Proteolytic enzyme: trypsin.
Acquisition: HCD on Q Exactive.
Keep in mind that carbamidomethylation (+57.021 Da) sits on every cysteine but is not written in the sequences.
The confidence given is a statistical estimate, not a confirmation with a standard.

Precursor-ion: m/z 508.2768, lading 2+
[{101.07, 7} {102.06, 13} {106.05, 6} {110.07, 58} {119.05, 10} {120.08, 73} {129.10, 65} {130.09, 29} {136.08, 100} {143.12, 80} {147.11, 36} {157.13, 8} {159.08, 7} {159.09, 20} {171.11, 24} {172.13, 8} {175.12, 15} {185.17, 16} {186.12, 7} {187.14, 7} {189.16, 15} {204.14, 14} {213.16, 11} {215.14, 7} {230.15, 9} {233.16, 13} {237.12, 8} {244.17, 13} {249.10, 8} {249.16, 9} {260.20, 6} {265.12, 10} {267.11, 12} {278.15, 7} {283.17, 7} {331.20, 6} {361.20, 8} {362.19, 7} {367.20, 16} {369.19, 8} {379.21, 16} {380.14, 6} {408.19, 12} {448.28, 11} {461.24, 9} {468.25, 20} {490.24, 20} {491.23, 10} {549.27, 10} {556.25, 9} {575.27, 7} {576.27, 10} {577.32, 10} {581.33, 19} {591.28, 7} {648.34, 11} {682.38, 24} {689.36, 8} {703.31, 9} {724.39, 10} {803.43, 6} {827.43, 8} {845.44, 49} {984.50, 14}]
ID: AVYTLTYGK
Certainty: 99%
Alternative assignments: none
Mods: none
Calculated mass: 1014.5386 Da
Precursor error: +0.4 ppm
Explained intensity: 45%
Cleavages seen: 7 of 8
Residues the ladder does not order: A1-V2
Assigned peaks:
* 129.10 = y1-H2O
* 130.09 = y1-NH3
* 136.08 = imm. Y
* 143.12 = a2
* 147.11 = y1
* 171.11 = b2
* 186.12 = y2-H2O
* 204.14 = y2
* 367.20 = y3
* 468.25 = y4
* 581.33 = y5
* 682.38 = y6
* 827.43 = y7-H2O
* 845.44 = y7